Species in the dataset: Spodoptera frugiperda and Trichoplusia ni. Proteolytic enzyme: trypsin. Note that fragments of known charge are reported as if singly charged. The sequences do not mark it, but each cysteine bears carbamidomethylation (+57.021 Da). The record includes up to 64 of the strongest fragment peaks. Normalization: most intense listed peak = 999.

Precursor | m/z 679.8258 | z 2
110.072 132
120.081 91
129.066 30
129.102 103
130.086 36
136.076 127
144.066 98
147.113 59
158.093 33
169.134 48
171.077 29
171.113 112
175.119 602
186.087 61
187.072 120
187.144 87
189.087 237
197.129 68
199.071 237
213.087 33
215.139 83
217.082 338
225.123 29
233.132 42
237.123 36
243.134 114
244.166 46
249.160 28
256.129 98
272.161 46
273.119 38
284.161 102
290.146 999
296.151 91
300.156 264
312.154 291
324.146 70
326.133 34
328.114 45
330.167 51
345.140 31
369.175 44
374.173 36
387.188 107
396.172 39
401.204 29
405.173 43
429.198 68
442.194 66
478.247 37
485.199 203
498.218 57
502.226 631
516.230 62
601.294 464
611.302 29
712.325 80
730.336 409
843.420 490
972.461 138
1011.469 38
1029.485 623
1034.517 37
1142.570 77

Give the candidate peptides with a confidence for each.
{"DTLGELEVPDDR": "99%"}

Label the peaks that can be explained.
* 158.093 = y1-NH3
* 169.134 = internal VP-CO
* 171.113 = internal LG
* 175.119 = y1
* 187.072 = internal GE
* 187.144 = internal TL-CO
* 189.087 = a2
* 197.129 = internal VP
* 199.071 = b2-H2O
* 213.087 = internal PD
* 215.139 = internal TL
* 217.082 = b2
* 225.123 = internal EL-H2O
* 243.134 = internal EL
* 272.161 = internal TLG
* 273.119 = y2-NH3
* 290.146 = y2
* 300.156 = internal LGE
* 312.154 = b3-H2O
* 328.114 = internal PDD
* 330.167 = b3
* 369.175 = b4-H2O
* 387.188 = b4
* 401.204 = internal TLGE
* 405.173 = y3
* 429.198 = internal GELE
* 485.199 = y4-NH3
* 498.218 = b5-H2O
* 502.226 = y4
* 516.230 = b5
* 601.294 = y5
* 611.302 = b6-H2O
* 712.325 = y6-H2O
* 730.336 = y6
* 843.420 = y7
* 972.461 = y8
* 1011.469 = y9-H2O
* 1029.485 = y9
* 1142.570 = y10

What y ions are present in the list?
y1, y2, y3, y4, y5, y6, y7, y8, y9 and y10.

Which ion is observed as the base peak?
Ion: y2. m/z: 290.146. Corresponds to the last 2 residues (DR), charge 1+.

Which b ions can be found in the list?
b2, b3, b4 and b5.